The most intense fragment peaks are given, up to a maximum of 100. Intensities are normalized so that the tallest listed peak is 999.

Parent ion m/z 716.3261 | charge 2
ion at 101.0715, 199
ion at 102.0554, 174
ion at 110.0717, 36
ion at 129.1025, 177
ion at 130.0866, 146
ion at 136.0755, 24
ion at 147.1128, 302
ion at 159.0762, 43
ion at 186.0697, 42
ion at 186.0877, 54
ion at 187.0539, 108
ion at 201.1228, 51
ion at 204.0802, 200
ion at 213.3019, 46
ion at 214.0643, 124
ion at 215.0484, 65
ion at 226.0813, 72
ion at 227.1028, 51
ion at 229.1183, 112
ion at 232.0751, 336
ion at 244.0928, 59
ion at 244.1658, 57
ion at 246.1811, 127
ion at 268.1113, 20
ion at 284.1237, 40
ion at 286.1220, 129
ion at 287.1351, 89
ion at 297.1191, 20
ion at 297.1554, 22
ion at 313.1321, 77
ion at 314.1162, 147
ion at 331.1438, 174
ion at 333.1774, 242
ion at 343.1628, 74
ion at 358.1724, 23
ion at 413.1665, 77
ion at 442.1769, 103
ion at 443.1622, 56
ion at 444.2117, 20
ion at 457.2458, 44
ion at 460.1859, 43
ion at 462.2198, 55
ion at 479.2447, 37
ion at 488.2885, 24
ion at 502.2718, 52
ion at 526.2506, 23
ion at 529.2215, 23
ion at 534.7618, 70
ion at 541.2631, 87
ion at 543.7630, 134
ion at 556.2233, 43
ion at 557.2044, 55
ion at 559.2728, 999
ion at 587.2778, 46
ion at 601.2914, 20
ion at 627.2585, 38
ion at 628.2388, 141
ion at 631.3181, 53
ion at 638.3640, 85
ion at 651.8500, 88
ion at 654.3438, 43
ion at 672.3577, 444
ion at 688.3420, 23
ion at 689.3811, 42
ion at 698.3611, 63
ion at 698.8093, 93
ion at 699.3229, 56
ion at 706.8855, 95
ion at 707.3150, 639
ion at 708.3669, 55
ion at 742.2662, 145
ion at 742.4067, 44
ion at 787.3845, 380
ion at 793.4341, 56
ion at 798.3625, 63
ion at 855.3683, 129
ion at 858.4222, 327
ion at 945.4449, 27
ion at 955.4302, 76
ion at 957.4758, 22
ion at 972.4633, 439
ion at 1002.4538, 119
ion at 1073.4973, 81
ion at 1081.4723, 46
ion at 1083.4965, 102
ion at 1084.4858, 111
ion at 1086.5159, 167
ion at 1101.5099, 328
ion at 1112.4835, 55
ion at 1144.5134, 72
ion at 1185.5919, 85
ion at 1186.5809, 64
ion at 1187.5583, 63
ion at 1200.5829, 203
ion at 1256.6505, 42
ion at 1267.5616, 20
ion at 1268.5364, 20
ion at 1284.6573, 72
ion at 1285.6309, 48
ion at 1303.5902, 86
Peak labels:
mz,ion
147.1128,y1 +K
333.1774,y3 +GE
462.2198,y4 +E
559.2728,y5 +P
672.3577,y6 +L
787.3845,y7 +D
858.4222,y8 +A
972.4633,y9 +N
1101.5099,y10 +E
1200.5829,y11 +V
1303.5902,y12 +C
232.0751,b2 +QC
331.1438,b3 +V
460.1859,b4 +E
129.1025,y1-H2O
130.0866,y1-NH3
444.2117,y4-H2O
541.2631,y5-H2O
654.3438,y6-H2O
955.4302,y9-NH3
1083.4965,y10-H2O
1084.4858,y10-NH3
214.0643,b2-H2O
215.0484,b2-NH3
313.1321,b3-H2O
314.1162,b3-NH3
442.1769,b4-H2O
443.1622,b4-NH3
556.2233,b5-H2O
557.2044,b5-NH3
627.2585,b6-H2O
628.2388,b6-NH3
855.3683,b8-H2O
1081.4723,b10-H2O
101.0715,a1
204.0802,a2
707.3150,p-H2O 2+
186.0877,internal-NA
201.1228,internal-VE-CO
226.0813,internal-EN-H2O
227.1028,internal-PE
229.1183,internal-VE
244.0928,internal-EN
284.1237,internal-PEG
343.1628,internal-VEN
413.1665,internal-PEGE
102.0554,imm(E)
Rank 1: QCVENADLPEGEK [99%]
Modifications: none
Calculated mass: 1430.6348 Da
Error: +2.0 ppm
Matched intensity: 71%
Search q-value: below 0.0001
From protein: 26S proteasome non-ATPase regulatory subunit 1 (Psmd1, Q3TXS7)
Residues: 111-123
Observed mass: 1430.638 Da
Residues whose order the peaks leave open: G11-E12
Looks chimeric with: TGQAAGFSYTDANK/2 at m/z 715.83, with b2 159.0762, b3 287.1351, b4 358.1724, y7 798.3625, y9 1002.4538, y10 1073.4973

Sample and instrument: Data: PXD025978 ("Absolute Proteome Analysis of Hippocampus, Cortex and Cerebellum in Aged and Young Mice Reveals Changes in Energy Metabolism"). The sample was sourced from Mus musculus. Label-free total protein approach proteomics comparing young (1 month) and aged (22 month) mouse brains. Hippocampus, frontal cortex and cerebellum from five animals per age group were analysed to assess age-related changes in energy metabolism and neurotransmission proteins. Sample details: strain: C57BL/10J; extract: SDS lysate, MED FASP LysC and trypsin digest. The sample was digested using trypsin. Spectra were acquired by HCD fragmentation; the instrument was Q Exactive HF.